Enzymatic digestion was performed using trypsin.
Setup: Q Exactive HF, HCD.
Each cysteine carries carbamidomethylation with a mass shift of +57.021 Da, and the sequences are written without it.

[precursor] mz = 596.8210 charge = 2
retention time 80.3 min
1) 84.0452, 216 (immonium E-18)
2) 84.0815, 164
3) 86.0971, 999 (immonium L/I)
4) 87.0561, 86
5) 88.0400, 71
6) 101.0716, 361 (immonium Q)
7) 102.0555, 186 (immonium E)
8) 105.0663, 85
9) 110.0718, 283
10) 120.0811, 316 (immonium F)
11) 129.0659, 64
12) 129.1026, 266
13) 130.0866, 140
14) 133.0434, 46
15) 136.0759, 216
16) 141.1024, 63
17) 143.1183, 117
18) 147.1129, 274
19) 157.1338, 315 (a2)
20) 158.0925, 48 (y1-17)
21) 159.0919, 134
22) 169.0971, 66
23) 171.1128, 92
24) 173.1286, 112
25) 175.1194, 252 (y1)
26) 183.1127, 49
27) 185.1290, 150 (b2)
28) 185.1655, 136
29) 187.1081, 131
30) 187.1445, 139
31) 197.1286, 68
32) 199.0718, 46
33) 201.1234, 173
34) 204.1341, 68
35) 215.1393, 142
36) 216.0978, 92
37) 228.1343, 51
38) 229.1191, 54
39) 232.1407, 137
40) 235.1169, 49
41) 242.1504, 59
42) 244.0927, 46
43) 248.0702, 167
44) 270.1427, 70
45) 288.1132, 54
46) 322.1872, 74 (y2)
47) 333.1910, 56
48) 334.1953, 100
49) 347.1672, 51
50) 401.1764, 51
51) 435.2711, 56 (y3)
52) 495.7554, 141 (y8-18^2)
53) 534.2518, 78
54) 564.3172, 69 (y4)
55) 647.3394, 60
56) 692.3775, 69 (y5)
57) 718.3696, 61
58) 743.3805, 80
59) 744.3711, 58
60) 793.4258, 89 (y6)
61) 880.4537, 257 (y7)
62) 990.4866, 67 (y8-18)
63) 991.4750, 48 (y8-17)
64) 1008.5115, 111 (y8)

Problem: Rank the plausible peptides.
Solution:
- ALQSTQELFR (99%)

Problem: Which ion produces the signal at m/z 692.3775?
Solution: The ion y5 accounts for m/z 692.3775: the last 5 residues (QELFR), charge 1+.

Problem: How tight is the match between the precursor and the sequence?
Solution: By calculation the m/z is 596.8197, which means an error of +2.2 ppm.